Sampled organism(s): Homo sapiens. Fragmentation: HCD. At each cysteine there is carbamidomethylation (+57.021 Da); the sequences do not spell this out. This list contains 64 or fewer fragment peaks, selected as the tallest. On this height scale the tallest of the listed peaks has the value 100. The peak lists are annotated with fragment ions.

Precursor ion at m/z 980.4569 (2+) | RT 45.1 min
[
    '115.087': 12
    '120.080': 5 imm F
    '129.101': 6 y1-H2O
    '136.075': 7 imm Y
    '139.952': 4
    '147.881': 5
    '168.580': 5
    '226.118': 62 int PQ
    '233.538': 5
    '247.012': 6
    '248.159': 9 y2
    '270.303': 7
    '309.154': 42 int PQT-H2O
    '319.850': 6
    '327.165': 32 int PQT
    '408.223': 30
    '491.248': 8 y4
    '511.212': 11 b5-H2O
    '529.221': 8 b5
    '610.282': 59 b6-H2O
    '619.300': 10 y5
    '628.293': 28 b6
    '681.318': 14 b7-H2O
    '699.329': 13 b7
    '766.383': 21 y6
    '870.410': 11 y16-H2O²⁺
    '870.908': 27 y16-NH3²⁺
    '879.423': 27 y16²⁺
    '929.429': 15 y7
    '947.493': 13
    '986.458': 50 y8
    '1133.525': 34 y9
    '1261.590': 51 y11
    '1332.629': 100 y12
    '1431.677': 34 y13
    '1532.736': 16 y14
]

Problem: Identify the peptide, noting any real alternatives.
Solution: SDPQTVAGAFGYFQQDTK
ID confidence: secure

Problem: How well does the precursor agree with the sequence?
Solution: Computed m/z 980.4578, giving -0.9 ppm error.